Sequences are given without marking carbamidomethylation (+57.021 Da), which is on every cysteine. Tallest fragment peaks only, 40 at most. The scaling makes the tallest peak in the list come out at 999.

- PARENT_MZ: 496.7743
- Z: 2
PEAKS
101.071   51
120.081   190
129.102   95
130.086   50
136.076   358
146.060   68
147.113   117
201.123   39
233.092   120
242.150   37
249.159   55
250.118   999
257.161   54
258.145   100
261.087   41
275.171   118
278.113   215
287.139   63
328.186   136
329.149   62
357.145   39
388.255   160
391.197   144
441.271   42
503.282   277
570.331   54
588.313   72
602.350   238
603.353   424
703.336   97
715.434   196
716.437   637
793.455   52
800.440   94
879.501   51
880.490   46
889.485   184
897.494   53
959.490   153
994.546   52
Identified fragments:
| m/z | ion |
|---|---|
| 147.113 | y1 +K |
| 275.171 | y2 +Q |
| 388.255 | y3 +L |
| 503.282 | y4 +D |
| 602.350 | y5 +V |
| 715.434 | y6 +L |
| 278.113 | b2 +NY |
| 391.197 | b3 +L |
| 129.102 | y1-H2O |
| 130.086 | y1-NH3 |
| 257.161 | y2-H2O |
| 258.145 | y2-NH3 |
| 261.087 | b2-NH3 |
| 250.118 | a2 |
| 242.150 | int. LQ |
| 328.186 | int. LVD |
| 441.271 | int. LVDL |
| 101.071 | immonium Q |
| 136.076 | immonium Y |
Match: NYLVDLQK
ID confidence: 99%
PTMs: none
Elemental formula: C45H73N11O14
Calculated monoisotopic mass: 991.5338 Da
Precursor error: +0.2 ppm
Intensity explained: 57%
Bonds covered: 6 of 7
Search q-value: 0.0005
Precursor neutral mass: 991.534 Da

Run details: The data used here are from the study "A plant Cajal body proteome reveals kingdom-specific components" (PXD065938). The biological source of the sample is Nicotiana benthamiana. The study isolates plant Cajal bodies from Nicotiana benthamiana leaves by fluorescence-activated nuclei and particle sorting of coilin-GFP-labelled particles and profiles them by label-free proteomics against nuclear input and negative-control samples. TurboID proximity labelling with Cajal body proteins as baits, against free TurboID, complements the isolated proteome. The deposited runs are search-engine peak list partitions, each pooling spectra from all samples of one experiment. The sample: material: leaf nuclear fractions and isolated Cajal bodies; extract: fluorescence-activated sorted nuclei and particles, crosslink reversed; method: label-free, Orbitrap Exploris 480, top20 HCD; pooled peak list. Proteins were cut into peptides with trypsin. The peak lists were processed by MaxQuant, which moves fragments of known charge to their 1+ m/z.